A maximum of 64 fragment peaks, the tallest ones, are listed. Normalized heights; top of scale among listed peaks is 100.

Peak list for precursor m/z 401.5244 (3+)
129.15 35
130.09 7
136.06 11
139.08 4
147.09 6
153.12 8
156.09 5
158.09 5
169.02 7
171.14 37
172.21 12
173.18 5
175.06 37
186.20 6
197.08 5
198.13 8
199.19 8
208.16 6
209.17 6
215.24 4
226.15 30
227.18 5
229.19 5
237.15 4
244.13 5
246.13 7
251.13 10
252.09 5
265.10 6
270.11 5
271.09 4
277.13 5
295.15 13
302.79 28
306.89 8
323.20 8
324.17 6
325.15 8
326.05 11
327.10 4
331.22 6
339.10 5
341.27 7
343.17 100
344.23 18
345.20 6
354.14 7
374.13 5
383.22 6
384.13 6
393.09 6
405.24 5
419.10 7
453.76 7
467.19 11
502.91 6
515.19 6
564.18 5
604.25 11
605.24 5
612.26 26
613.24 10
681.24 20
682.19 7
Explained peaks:
175.06 → y1 +R
246.13 → y2 +A
343.17 → y3 +P
515.19 → y5 +GD
612.26 → y6 +P
306.89 → y6++
326.05 → y3-NH3
681.24 → y7-H3PO4
171.14 → a2
613.24 → y6 M+1
682.19 → y7-H3PO4 M+1
Match: TPPKS[+79.9663]PGDPAR (0.90); else T[+79.9663]PPKSPGDPAR (0.05)
The peaks do not settle the modification site.
Elemental formula: C48H80N15O19P | Share of listed intensity explained: 39% | Residues the ladder does not order: T1-S5, G7-D8

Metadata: The sample analysed here came from Mus musculus. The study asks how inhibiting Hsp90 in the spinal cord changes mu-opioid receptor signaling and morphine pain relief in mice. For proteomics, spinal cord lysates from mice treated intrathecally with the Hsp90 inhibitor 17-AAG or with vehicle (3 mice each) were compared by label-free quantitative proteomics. Sample conditions: material: spinal cord lysate; extract: SDS-PAGE gel slice, in-gel trypsin digest. Data were collected on Orbitrap Fusion Lumos. Fragments were measured at unit resolution, so match them within 0.5 m/z.